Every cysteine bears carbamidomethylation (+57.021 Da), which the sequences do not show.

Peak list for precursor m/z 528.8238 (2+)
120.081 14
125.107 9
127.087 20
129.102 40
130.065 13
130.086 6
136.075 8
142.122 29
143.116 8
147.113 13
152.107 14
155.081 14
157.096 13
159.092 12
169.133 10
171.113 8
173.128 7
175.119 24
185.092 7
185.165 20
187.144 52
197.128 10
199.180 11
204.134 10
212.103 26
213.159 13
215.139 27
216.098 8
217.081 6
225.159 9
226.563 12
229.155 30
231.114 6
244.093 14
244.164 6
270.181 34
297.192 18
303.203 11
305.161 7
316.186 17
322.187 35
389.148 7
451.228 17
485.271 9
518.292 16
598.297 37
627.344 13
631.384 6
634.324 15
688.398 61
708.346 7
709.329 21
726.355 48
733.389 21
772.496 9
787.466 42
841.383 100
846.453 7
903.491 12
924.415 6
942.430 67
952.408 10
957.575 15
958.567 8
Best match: VGIVGLSQVGK (very high, 99%)
Calculated mass: 1055.6339 Da
Bond coverage: 8 of 10
Protein's organism: Fervidobacterium pennivorans
Annotated peaks: 688.398 -> y7; 787.466 -> y8; 129.102 -> a2; 270.181 -> b3; 518.292 -> y5; 957.575 -> y10; 147.113 -> y1; 157.096 -> b2; 303.203 -> y3; 204.134 -> y2; 130.086 -> y1-NH3
Likely also present: LTDQFEFR, charge 2, m/z 528.26; its peaks: 175.119 -> y1; 215.139 -> b2; 322.187 -> y2; 451.228 -> y3; 598.297 -> y4; 726.355 -> y5; 841.383 -> y6; 942.430 -> y7

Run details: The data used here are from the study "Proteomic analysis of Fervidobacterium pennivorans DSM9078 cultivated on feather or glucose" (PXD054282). This sample is of Fervidobacterium pennivorans DSM 9078 origin. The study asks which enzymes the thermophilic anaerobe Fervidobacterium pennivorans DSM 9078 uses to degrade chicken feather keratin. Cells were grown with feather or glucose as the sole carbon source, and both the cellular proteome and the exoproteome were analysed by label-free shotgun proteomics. Enzymatic digestion was performed using trypsin. Data acquired on Orbitrap Exploris 480.